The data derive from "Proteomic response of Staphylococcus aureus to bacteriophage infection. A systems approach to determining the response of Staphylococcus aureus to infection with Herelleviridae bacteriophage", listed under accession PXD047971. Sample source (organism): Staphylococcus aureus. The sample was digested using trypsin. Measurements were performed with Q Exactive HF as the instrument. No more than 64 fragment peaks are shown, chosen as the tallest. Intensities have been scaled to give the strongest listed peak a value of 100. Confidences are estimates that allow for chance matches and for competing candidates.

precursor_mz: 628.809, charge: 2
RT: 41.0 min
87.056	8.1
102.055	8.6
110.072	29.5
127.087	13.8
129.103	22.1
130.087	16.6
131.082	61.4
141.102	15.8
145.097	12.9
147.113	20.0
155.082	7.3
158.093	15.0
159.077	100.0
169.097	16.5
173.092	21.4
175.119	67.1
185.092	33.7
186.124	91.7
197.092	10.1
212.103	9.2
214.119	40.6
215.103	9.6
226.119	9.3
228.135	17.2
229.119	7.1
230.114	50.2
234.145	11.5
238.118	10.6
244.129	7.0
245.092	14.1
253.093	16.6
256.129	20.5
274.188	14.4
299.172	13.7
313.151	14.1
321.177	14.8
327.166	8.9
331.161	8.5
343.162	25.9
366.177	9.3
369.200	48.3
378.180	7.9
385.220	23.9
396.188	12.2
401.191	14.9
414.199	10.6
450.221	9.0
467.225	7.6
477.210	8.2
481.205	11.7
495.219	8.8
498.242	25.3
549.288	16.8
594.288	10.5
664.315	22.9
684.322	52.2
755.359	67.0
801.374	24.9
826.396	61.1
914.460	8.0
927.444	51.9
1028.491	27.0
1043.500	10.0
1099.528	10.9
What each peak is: 147.113 y1; 234.145 y2; 321.177 y3; 450.221 y4; 549.288 y5; 664.315 y6; 801.374 y7; 401.191 y7++; 914.460 y8; 1043.500 y9; 214.119 b2; 343.162 b3; 129.103 y1-H2O; 130.087 y1-NH3; 197.092 b2-NH3; 87.056 a1; 186.124 a2; 366.177 int IHD; 481.205 int HDVE; 495.219 int EIHD; 102.055 immonium E; 110.072 immonium H
Interpretation: NVEIHDVESSK
P(correct): 0.99
Chemical formula: C52H85N15O21
Theoretical neutral mass: 1255.6044 Da
Share of listed intensity explained: 30%
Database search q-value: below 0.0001
Stretches of unproven order: N1-V2